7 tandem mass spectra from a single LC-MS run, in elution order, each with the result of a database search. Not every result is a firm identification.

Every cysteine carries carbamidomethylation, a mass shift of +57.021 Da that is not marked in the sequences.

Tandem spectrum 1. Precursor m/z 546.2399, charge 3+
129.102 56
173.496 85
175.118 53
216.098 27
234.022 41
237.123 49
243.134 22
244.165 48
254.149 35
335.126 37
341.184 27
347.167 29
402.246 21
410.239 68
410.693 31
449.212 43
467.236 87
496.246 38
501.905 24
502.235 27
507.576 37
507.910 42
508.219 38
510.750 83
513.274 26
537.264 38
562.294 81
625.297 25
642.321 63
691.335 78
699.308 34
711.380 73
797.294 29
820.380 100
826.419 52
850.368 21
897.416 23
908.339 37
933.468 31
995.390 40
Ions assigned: {"y2 +PK": 244.165, "y4 +PS(+79.97)": 508.219, "y6 +CE": 797.294, "y8 +PT": 995.390, "b4": 513.274, "b5 +E": 642.321, "y1-H2O": 129.102, "y4-H3PO4": 410.239, "y6-H3PO4": 699.308, "y8-H3PO4": 897.416, "y8-H3PO4²⁺": 449.212, "b4-NH3": 496.246, "b5-NH3": 625.297}
Candidates:
1. KQQQEPTCEPS(+79.97)PK (0.90)

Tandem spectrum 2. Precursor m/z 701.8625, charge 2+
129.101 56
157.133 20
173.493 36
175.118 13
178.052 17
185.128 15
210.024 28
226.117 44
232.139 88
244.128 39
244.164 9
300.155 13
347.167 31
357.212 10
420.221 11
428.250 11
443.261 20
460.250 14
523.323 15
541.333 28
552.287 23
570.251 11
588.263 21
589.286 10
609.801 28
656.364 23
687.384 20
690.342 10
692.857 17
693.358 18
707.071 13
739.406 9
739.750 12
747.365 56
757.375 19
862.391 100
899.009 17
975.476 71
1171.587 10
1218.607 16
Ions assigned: {"y1 +R": 175.118, "y2 +G": 232.139, "y3 +N(+0.98)": 347.167, "y4 +I": 460.250, "y5 +E": 589.286, "y6 +T": 690.342, "y7 +G": 747.365, "y8 +D": 862.391, "y9 +L": 975.476, "y10²⁺ +K": 552.287, "y11 +D": 1218.607, "y11²⁺": 609.801, "b2 +AL": 185.128, "b3 +D": 300.155, "b4 +K": 428.250, "b5 +L": 541.333, "b6 +D": 656.364, "b11": 1171.587, "b5-H2O": 523.323, "a2": 157.133, "precursor-H2O²⁺": 692.857, "precursor-NH3²⁺": 693.358, "int. DK": 244.128, "int. LDK": 357.212}
Candidates:
1. ALDKLDGTEIN(+0.98)GR (0.99)

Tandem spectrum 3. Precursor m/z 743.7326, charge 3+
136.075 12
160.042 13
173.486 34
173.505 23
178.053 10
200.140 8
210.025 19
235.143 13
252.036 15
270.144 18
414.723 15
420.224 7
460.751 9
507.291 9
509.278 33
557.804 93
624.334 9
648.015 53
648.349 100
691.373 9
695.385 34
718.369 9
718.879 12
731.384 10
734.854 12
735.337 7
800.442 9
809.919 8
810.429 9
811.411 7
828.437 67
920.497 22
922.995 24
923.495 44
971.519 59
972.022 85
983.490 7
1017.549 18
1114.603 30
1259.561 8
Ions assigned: {"y6": 695.385, "y8 +PQ": 920.497, "y8²⁺": 460.751, "y9 +P": 1017.549, "y9²⁺": 509.278, "y10 +P": 1114.603, "y10²⁺": 557.804, "y17²⁺": 922.995, "y18²⁺ +P": 971.519, "y18³⁺": 648.015, "b3-H2O": 270.144, "int. PPPQ": 420.224, "int. PPIQA": 507.291, "y18³⁺ isotope": 648.349, "y17²⁺ isotope": 923.495, "y18²⁺ isotope": 972.022}
Candidates:
1. SSLPPIQAPSHPPPQPPTQPR (0.90)

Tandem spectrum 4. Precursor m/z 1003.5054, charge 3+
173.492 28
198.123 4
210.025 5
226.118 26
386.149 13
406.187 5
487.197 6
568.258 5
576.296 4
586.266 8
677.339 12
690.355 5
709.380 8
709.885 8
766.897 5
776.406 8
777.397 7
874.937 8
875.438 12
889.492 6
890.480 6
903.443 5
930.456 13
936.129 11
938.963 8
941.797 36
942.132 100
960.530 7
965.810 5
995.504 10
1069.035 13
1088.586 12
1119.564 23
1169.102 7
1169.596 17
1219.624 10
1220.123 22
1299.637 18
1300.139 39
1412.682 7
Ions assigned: {"y3 +ACR": 406.187, "y5 +AV": 576.296, "y6 +T": 677.339, "y7 +V": 776.406, "y8 +L": 889.492, "y9 +A": 960.530, "y11 +GA": 1088.586, "y15²⁺": 709.380, "y16²⁺ +D": 766.897, "y18²⁺ +SE": 874.937, "y19²⁺ +Q": 938.963, "y20²⁺ +L": 995.504, "y21²⁺ +F": 1069.035, "y22²⁺ +T": 1119.564, "y23²⁺ +V": 1169.102, "y24²⁺ +T": 1219.624, "y25²⁺ +C": 1299.637, "y27³⁺ +PQ": 941.797, "y19-NH3²⁺": 930.456, "int. PQC": 386.149, "int. PQCT": 487.197, "int. PQCTV": 586.266, "y15²⁺ isotope": 709.885, "y18²⁺ isotope": 875.438, "y27³⁺ isotope": 942.132, "y23²⁺ isotope": 1169.596, "y24²⁺ isotope": 1220.123, "y25²⁺ isotope": 1300.139}
Candidates:
1. LAPQCTVTFLQSEDGSGKGAALVTAVACR selected as M+1 (0.99)

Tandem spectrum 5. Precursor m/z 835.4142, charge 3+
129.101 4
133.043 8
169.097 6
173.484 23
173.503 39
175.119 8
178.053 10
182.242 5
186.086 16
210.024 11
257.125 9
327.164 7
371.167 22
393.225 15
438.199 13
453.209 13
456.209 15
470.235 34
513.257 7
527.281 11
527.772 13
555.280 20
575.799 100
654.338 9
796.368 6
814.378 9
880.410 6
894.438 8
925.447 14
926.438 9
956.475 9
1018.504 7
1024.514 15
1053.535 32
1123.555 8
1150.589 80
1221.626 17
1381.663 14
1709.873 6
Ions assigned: {"y1 +R": 175.119, "y3 +FA": 393.225, "y8": 956.475, "y9 +P": 1053.535, "y9²⁺": 527.281, "y10 +P": 1150.589, "y10²⁺": 575.799, "y11 +A": 1221.626, "y12 +C": 1381.663, "b2 +NA": 186.086, "b3 +A": 257.125, "b4 +N": 371.167, "b5 +V": 470.235, "b10": 925.447, "b11 +V": 1024.514, "b12 +V": 1123.555, "b5-NH3": 453.209, "int. PA": 169.097, "int. PAGT": 327.164, "int. PAGTE": 456.209, "int. PAGTEV": 555.280, "Imm-C(cam)": 133.043}
Candidates:
1. NAANVPAGTEVVCAPPTAYIDFAR (0.99)

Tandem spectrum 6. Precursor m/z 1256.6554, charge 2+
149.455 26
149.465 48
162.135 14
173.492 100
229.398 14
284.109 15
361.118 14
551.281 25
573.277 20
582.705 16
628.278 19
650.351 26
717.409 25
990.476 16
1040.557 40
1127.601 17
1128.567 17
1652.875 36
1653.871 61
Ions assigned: {"y7": 717.409, "y10 +PPE": 1040.557, "y11 +S": 1127.601, "y16": 1652.875, "b5": 573.277, "int. AEC": 361.118, "y16 isotope": 1653.871}
Candidates:
1. LAECVSVVPVTVESPPEPGAVAFR selected as M+2 (0.60)

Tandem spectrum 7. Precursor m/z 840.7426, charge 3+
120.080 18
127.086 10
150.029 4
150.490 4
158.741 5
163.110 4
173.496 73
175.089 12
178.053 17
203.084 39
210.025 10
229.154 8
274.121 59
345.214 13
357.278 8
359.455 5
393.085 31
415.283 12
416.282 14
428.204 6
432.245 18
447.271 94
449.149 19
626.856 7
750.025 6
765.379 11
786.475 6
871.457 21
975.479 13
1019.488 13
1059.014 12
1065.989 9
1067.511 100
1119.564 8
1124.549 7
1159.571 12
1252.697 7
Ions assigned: {"y3 +PTK": 345.214, "y4 +S": 432.245, "y8": 871.457, "y10 +TF": 1119.564, "y18²⁺": 975.479, "y20²⁺ +PS": 1067.511, "y22²⁺ +AL": 1159.571, "b2 +AM": 203.084, "b3 +A": 274.121, "y20-NH3²⁺": 1059.014, "a2": 175.089, "Imm-F": 120.080}
Candidates:
1. AMALPSSGEGLAFFTFPNIDSPTK, carrying a sodium ion in place of a proton (+21.982 Da) at an undetermined site (0.40)

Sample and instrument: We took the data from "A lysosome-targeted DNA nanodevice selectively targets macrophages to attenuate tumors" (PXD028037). The sample comes from Mus musculus. Proteins were cut into peptides with trypsin. Precursors were fragmented using HCD; instrument: Orbitrap Fusion Lumos.